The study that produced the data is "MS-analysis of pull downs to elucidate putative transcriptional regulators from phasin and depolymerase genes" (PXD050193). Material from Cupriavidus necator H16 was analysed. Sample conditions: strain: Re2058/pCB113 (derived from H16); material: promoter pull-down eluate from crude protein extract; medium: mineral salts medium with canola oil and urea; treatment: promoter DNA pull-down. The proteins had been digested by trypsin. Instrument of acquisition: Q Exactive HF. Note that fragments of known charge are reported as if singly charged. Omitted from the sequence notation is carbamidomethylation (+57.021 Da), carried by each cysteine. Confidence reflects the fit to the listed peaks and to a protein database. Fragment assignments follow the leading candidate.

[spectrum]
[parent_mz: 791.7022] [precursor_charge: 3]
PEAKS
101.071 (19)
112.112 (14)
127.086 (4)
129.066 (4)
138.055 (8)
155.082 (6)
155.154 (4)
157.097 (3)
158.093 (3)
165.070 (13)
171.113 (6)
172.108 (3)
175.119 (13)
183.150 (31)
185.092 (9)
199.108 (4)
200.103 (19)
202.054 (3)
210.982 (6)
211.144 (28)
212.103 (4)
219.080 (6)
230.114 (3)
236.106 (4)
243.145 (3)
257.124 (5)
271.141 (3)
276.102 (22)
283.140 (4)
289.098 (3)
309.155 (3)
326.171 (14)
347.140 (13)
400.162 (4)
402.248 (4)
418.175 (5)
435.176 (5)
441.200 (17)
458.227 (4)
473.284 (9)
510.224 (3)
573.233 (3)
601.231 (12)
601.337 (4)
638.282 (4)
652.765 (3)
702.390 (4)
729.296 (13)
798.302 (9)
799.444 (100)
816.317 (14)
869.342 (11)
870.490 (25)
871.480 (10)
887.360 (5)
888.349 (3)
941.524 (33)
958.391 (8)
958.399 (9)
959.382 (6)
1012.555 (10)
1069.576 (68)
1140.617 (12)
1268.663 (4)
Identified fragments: 175.119 y(1)+ | 402.248 y(4)+ | 473.284 y(5)+ | 601.337 y(6)+ | 702.390 y(7)+ | 799.444 y(8)+ | 870.490 y(9)+ | 941.524 y(10)+ | 1012.555 y(11)+ | 1069.576 y(12)+ | 1140.617 y(13)+ | 1268.663 y(14)+ | 211.144 b(2)+ | 326.171 b(3)+ | 441.200 b(4)+ | 601.231 b(5)+ | 729.296 b(6)+ | 816.317 b(7)+ | 887.360 b(8)+ | 958.391 b(9)+ | 158.093 y(1)-NH3+ | 798.302 b(7)-H2O+ | 869.342 b(8)-H2O+ | 112.112 a(1)+ | 183.150 a(2)+ | 573.233 a(5)+ | 129.066 int(AG) | 171.113 int(GL) | 172.108 int(QA-CO) | 199.108 int(PT) | 200.103 int(QA) | 212.103 int(TQ-H2O) | 219.080 int(AM(+15.99)) | 230.114 int(TQ) | 257.124 int(QAG) | 271.141 int(AGAA) | 276.102 int(M(+15.99)Q) | 289.098 int(CQ) | 347.140 int(AM(+15.99)Q) | 418.175 int(AAM(+15.99)Q) | 101.071 imm(Q)
Best candidate: (+26.02)-LADDCQSAAM(+15.99)QAGAAAPTQAGGLR
Probability correct: 90%
Mass error: -0.1 ppm | Intensity explained: 83% | Bonds covered: 20 of 23 | Protein: Hypothetical membrane associated protein (H16_A2637, Q0K8F2) | Order not shown by the fragments: L1-A2, G21-L23